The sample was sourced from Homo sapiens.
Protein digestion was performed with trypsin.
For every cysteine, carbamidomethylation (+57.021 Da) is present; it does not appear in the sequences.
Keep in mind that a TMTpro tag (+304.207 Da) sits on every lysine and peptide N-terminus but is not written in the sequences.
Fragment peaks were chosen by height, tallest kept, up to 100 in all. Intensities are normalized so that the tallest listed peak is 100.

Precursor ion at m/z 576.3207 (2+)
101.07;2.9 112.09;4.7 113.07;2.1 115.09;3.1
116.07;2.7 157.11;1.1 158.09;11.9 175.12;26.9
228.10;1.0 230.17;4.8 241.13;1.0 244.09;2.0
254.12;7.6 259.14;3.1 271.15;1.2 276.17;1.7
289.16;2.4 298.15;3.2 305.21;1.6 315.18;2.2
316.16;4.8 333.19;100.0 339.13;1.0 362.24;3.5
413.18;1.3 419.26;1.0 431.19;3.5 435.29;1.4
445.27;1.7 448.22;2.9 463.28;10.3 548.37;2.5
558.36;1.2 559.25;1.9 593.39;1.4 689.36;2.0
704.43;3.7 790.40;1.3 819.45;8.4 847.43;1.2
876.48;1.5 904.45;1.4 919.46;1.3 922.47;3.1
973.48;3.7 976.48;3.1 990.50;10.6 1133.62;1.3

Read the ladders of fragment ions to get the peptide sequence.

The precursor m/z of 576.3207 at charge 2+ translates to a neutral mass of 1150.627 Da.

y ladder as read from the C-terminus, with water plus a proton (19.018) as the base:
y1 175.12: +156.10 = R
y2 276.17: +101.05 = T
y3 333.19: +57.02 = G
y4 448.22: +115.03 = D
y6 689.36: +241.14 = a gap that may be L/I + Q (this step gives no order)
y7 790.40: +101.04 = T
Spacing between the final y ion and MH+: 361.23 = G with the terminal +304.21

b ladder as read from the N-terminus, with a proton (1.007) as the base:
b1 362.24: +361.23 = G with the terminal +304.21
b2 463.28: +101.04 = T
b4 704.43: +241.15 = a gap that may be L/I + Q (this step gives no order)
b5 819.45: +115.02 = D
b6 876.48: +57.03 = G
From the last b ion to the whole peptide (MH+ - H2O): 257.14 = a gap that may be R + T (this step gives no order)

So far the sequence reads GT[241.15 Da]DGTR, with masses in place of the unread parts.

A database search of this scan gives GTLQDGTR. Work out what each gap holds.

The gap of 241.15 is LQ, calculated 241.143.
Peptide mass: 1150.627 Da (calculated).

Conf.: 0.99
Interpreted peaks:
333.19: y3
175.12: y1
158.09: y1-NH3
463.28: b2
819.45: b5
316.16: y3-NH3
112.09: imm. R-NH3
704.43: b4
362.24: b1
431.19: y4-NH3
259.14: y2-NH3
448.22: y4
101.07: imm. Q
548.37: a3
315.18: y3-H2O
244.09: int(QD)
689.36: y6
559.25: y5-NH3
276.17: y2
445.27: b2-H2O
305.21: intact tag
876.48: b6
435.29: a2
790.40: y7
558.36: b3-H2O
157.11: y1-H2O